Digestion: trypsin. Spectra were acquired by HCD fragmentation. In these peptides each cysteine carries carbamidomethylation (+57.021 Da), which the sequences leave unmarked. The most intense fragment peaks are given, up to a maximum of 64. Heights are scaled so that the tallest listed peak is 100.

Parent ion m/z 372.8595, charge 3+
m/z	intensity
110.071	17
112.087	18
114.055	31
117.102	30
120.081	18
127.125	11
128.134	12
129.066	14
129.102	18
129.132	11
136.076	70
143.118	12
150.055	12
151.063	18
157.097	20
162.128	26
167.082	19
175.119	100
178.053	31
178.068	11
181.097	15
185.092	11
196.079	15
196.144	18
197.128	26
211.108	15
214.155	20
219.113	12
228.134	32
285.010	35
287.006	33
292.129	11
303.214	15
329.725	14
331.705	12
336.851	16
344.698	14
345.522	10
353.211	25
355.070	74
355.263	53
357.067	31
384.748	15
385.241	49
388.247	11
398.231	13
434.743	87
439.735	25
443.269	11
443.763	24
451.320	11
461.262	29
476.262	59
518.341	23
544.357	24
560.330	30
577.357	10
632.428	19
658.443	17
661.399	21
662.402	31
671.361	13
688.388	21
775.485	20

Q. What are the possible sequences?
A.
1. TM(ox)YQVFRR, confident

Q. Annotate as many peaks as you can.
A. y1 175.119, y4 577.357, y5^2 353.211, y6^2 434.743, y3-NH3 461.262, y4-NH3 560.330, y5-NH3 688.388, y5-NH3^2 344.698, b2-CH4SO 185.092, Imm-R-NH3 112.087, Imm-F 120.081, Imm-Y 136.076

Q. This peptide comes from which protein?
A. Long-chain-fatty-acid--CoA ligase 6 (Acsl6, Q91WC3, Mus musculus), residues 91 to 98.

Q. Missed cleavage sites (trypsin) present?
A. After R7; 1 in total.

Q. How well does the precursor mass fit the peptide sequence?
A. The calculated value is m/z 372.8588, and the resulting error is +1.9 ppm.

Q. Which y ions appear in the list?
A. y1, y4, y5 and y6.